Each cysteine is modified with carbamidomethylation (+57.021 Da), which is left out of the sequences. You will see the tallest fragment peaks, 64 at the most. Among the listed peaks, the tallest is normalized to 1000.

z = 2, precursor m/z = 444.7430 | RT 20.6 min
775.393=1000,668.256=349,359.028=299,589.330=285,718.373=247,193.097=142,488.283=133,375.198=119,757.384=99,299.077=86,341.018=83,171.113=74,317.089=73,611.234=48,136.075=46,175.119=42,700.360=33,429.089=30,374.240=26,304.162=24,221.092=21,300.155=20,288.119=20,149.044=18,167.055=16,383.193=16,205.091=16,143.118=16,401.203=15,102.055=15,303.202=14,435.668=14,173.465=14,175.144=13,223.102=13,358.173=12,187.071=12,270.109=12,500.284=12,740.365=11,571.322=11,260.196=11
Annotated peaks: 175.119 y1 +R, 304.162 y2 +E, 375.198 y3 +A, 488.283 y4 +L, 589.330 y5 +T, 718.373 y6 +E, 775.393 y7 +G, 171.113 b2 +IG, 300.155 b3 +E, 401.203 b4 +T, 358.173 y3-NH3, 571.322 y5-H2O, 700.360 y6-H2O, 757.384 y7-H2O, 383.193 b4-H2O, 143.118 a2, 187.071 int(GE), 270.109 int(GET-H2O), 288.119 int(GET), 102.055 imm E
Candidate peptides:
1. IGETLAER	0.99
PTMs: none
Molecular formula: C37H65N11O14
Precursor error: +0.2 ppm
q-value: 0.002
Protein: Triosephosphate isomerase (tpi1, B6K664)
Residues: 127-134
Protein's organism: Schizosaccharomyces japonicus
Neutral mass: 887.471 Da
Order not fixed by the main ion series: none

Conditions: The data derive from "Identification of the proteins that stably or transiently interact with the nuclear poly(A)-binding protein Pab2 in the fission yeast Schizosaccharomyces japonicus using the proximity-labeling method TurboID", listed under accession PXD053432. The sample analysed here came from Schizosaccharomyces japonicus. Protease used: trypsin. Measured on Orbitrap Fusion (HCD).